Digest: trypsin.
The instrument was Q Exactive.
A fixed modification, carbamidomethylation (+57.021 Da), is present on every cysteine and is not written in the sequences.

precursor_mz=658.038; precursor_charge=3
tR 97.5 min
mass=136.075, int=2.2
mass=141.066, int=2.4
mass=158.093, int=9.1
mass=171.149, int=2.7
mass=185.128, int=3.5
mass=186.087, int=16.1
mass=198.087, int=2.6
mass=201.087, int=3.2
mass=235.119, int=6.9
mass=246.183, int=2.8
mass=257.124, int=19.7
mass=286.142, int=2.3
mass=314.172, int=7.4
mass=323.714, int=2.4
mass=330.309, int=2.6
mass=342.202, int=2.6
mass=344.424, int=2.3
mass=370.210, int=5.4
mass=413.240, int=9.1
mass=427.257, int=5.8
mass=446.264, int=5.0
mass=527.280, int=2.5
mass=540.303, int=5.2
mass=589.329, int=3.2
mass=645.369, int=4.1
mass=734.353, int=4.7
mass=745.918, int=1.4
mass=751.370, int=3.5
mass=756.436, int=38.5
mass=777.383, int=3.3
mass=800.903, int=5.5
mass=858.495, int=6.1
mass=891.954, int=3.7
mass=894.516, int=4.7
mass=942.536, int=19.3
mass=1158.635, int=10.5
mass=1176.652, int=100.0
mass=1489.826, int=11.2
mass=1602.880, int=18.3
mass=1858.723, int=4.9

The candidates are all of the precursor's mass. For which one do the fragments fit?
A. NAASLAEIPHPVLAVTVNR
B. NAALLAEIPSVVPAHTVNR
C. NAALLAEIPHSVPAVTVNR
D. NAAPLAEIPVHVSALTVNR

C, that is, NAALLAEIPHSVPAVTVNR. Ion types: b and y; matched: 3 for A, 9 for B, 11 for C and 3 for D.

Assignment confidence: secure
What each peak is:
158.093 a2
185.128 internal-AL
186.087 b2
201.087 internal-AE
235.119 internal-PH
257.124 b3
314.172 internal-LAE
370.210 b4
427.257 internal-LLAE
540.303 y10++
645.369 y12++
756.436 y7
858.495 y16++
942.536 y9
1158.635 y11-H2O
1176.652 y11
1489.826 y14
1602.880 y15